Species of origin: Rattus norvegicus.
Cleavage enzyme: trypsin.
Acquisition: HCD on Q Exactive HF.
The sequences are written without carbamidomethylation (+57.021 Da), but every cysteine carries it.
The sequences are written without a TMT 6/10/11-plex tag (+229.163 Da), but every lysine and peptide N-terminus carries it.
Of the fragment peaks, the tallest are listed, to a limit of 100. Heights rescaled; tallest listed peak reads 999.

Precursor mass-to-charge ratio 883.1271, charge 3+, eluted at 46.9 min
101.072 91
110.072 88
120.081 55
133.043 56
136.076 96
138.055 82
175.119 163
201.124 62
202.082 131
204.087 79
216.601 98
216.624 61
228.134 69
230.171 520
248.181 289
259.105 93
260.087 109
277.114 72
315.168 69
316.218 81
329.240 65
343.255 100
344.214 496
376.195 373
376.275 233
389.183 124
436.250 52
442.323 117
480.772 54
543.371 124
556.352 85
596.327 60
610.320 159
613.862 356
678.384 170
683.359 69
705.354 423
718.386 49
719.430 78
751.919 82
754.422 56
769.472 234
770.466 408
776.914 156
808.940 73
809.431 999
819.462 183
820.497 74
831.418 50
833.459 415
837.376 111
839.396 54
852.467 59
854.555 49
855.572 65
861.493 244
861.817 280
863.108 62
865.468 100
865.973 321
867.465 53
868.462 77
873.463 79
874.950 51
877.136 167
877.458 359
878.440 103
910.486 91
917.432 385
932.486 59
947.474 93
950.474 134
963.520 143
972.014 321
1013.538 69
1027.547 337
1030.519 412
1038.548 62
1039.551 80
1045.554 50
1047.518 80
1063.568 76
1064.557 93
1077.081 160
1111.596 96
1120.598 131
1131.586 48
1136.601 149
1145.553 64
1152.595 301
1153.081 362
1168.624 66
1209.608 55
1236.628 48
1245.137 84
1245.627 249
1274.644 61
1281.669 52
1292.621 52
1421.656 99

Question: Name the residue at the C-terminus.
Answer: Residue: arginine (R).

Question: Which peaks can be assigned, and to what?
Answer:
b10²⁺: 809.43
whole tag: 230.17
b1: 344.21
y6: 705.35
y9: 1030.52
y8: 917.43
y3: 376.20
precursor-NH3³⁺: 877.46
b7²⁺: 613.86
b11²⁺: 865.97
b13²⁺: 972.01
y18²⁺: 1152.60
b8²⁺: 678.38
y1: 175.12
b16²⁺: 1136.60
int. NS: 202.08
y12: 1421.66
y14²⁺: 947.47
b6²⁺: 556.35
b9²⁺: 751.92
a1: 316.22
y16²⁺: 1047.52
y10: 1145.55
imm F: 120.08
y11: 1292.62

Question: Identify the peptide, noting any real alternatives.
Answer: NPLAEKDEFDIPDLTDNSR
P(correct): 99%

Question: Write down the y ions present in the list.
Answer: y1, y3, y6, y8, y9, y10, y11, y12, y14, y16 and y18.

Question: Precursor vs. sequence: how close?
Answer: The calculated value is m/z 883.1254, and the resulting error is +2.0 ppm.

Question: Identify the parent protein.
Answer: non-specific serine/threonine protein kinase (Cdc42bpg, D3Z837), residues 1386 to 1404.